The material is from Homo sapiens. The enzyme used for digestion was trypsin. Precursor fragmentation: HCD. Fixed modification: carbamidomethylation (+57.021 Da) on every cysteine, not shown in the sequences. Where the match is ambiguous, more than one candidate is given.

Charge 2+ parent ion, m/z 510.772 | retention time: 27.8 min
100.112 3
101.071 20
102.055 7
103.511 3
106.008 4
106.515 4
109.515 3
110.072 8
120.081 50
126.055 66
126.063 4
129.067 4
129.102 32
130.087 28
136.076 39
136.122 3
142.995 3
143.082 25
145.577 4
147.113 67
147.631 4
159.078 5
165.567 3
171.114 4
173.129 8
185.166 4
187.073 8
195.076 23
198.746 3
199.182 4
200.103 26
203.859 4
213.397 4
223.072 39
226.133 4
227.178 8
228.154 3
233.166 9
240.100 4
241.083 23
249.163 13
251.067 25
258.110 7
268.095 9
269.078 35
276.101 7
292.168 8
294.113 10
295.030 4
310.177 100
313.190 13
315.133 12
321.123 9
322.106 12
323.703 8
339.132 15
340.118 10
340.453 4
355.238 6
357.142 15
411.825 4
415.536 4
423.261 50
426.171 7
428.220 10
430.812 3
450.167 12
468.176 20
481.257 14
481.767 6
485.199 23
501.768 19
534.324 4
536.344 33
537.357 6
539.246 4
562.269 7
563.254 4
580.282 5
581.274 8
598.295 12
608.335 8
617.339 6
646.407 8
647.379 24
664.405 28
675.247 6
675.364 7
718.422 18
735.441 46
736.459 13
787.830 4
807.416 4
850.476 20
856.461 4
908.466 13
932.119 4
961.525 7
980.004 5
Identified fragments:
  101.07 immonium Q
  129.10 y(1)-H2O
  130.09 y(1)-NH3
  136.08 immonium Y
  143.08 a(1)
  147.11 y(1)
  159.08 internal-DA-CO
  187.07 internal-DA
  200.10 internal-AQ
  258.11 a(2)
  268.10 b(2)-H2O
  269.08 b(2)-NH3
  292.17 y(2)-H2O
  310.18 y(2)
  313.19 internal-AQI
  315.13 internal-DAQ
  339.13 b(3)-H2O
  340.12 b(3)-NH3
  357.14 b(3)
  423.26 y(3)
  468.18 b(4)-NH3
  485.20 b(4)
  501.77 parent-H2O^2
  536.34 y(4)
  647.38 y(5)-NH3
  664.41 y(5)
  718.42 y(6)-NH3
  735.44 y(6)
  850.48 y(7)
Assignment: (ac)-QDAQILYK (confidence 99%)
Modified residues: acetylation on the N-terminus
Chemical formula: C46H73N11O15
Calculated monoisotopic mass: 1019.5288 Da
Intensity explained: 55%
Bond coverage: 7 of 7
Protein match: Annexin A3 (ANXA3, P12429)
Protein positions: 177-184
Protein's organism: Homo sapiens
Observed mass: 1019.529 Da